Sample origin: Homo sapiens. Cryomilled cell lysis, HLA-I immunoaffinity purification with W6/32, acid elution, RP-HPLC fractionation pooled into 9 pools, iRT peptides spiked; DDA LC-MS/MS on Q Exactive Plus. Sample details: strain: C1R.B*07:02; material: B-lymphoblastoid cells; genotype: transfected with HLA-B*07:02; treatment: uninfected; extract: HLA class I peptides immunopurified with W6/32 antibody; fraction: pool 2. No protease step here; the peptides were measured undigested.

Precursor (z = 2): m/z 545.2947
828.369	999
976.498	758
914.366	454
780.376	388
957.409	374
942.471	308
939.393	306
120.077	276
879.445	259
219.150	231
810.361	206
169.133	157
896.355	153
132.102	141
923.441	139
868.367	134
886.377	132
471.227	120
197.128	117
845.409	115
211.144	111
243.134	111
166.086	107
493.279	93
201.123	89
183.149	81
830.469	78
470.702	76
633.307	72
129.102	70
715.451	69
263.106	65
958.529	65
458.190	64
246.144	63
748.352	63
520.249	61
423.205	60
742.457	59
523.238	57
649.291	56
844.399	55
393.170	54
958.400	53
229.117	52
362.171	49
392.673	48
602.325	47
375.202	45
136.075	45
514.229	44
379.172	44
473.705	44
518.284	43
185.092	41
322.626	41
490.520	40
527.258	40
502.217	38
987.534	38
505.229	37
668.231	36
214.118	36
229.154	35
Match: LPVFDKEEL - high
PTMs: none; Calculated monoisotopic mass: 1088.5754 Da; Mass error: -0.5 ppm; Matched intensity: 25%; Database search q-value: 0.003; Protein: Branched-chain-amino-acid aminotransferase, cytosolic (BCAT1, P54687); Organism: Homo sapiens; Precursor neutral mass: 1088.575 Da; Residues whose order the peaks leave open: K6-E8
Labelled peaks: [(132.102, "y1"), (183.149, "a2"), (211.144, "b2"), (243.134, "y2-H2O"), (362.171, "VFD internal"), (502.217, "DKEE internal"), (518.284, "y4"), (633.307, "y5"), (780.376, "y6"), (879.445, "y7"), (976.498, "y8")]